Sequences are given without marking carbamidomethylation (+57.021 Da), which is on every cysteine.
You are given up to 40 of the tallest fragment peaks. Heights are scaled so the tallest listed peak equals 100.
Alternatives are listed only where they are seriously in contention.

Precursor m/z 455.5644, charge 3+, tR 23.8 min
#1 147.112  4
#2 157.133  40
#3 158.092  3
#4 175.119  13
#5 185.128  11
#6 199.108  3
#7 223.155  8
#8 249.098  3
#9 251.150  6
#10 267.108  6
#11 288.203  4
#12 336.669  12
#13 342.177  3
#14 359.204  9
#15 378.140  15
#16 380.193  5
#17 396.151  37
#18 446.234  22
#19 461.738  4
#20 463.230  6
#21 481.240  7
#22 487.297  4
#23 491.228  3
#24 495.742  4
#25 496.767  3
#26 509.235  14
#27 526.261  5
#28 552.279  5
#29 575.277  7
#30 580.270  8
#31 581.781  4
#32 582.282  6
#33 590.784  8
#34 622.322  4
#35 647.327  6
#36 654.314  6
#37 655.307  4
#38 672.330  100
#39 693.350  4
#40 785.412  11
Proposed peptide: ALEEHIPESPSR
P(correct): 0.99
PTMs: none | Elemental formula: C58H93N17O21 | Mass error: -1.3 ppm | Bond coverage: 11 of 11 | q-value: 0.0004 | Stretches of unproven order: none
Fragment matches: 157.133 a2, 158.092 y1-17, 175.119 y1, 185.128 b2, 223.155 int HI-28, 249.098 int EH-18, 251.150 int HI, 267.108 int EH, 336.669 y6(2+), 342.177 y3-17, 359.204 y3, 378.140 int EEH-18, 380.193 int EHI, 396.151 int EEH, 446.234 y4, 461.738 y8(2+), 509.235 int LEEH, 526.261 y9(2+), 552.279 b10(2+), 575.277 y5, 580.270 b5, 581.781 y10-18(2+), 582.282 y10-18(2+) M+1, 590.784 y10(2+), 647.327 y11(2+), 654.314 y6-18, 655.307 y6-17, 672.330 y6, 693.350 b6, 785.412 y7

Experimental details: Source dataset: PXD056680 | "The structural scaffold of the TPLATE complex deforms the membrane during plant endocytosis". The sample originates from Arabidopsis thaliana. Peptides were produced with trypsin as the protease.